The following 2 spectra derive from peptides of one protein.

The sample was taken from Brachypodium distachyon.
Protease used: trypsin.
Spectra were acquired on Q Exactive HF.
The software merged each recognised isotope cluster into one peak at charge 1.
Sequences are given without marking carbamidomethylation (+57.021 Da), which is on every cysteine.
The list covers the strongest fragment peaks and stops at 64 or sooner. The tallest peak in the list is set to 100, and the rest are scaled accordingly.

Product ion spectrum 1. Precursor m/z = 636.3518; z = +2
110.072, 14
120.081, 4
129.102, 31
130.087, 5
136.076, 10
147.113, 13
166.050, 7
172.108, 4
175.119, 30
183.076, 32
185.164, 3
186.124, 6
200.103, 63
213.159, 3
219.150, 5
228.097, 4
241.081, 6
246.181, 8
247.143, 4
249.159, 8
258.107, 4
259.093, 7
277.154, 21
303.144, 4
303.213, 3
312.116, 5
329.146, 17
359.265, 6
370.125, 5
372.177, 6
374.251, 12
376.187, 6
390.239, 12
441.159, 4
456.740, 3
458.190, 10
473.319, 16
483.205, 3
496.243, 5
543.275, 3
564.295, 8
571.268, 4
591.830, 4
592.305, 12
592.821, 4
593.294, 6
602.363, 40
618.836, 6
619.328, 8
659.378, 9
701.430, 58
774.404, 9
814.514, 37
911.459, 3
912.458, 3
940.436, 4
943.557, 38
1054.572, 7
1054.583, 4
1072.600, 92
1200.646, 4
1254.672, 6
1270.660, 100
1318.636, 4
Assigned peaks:
  175.119 y1+
  303.213 y2+
  374.251 y3+
  473.319 y4+
  602.363 y5+
  701.430 y6+
  814.514 y7+
  943.557 y8+
  1072.600 y9+
  200.103 b2+
  329.146 b3+
  458.190 b4+
  571.268 b5+
  1054.583 y9-H2O+
  591.830 y10-H2O++
  183.076 b2-NH3+
  312.116 b3-NH3+
  441.159 b4-NH3+
  172.108 a2+
  543.275 a5+
  185.164 LV-CO internal
  213.159 LV internal
  241.081 EE-H2O internal
  258.107 QE internal
  259.093 EE internal
  372.177 EEL internal
Best hit: AQEELVEVAKR
Chance of being right: 0.99

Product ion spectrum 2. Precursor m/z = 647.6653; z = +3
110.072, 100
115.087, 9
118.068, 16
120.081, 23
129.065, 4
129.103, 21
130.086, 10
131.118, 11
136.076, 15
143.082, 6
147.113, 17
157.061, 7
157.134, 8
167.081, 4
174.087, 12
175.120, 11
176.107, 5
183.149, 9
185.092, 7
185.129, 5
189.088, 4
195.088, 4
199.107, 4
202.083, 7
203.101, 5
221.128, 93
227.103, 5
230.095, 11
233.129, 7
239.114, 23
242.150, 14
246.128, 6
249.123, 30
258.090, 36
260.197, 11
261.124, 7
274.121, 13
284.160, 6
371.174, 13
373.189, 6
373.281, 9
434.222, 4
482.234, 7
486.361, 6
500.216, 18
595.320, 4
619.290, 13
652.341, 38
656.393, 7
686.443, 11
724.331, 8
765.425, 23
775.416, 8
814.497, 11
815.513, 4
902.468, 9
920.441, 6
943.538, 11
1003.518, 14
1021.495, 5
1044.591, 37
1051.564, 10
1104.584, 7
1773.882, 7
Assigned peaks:
  175.120 y1+
  482.234 y4+
  595.320 y5+
  652.341 y6+
  765.425 y7+
  902.468 y8+
  1003.518 y9+
  1104.584 y10+
  239.114 b2+
  724.331 b7+
  920.441 b9-H2O+
  1021.495 b10-H2O+
  110.072 immonium H
  136.076 immonium Y
Best hit: HTDALDAITTHLGIGSYR
Chance of being right: 0.99

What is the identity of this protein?
phosphoenolpyruvate carboxylase (LOC100836533, A0A0Q3JKL5).

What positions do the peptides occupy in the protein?
HTDALDAITTHLGIGSYR (491-508), AQEELVEVAKR (652-662).

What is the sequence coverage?
29 of the 1004 residues, or 3%.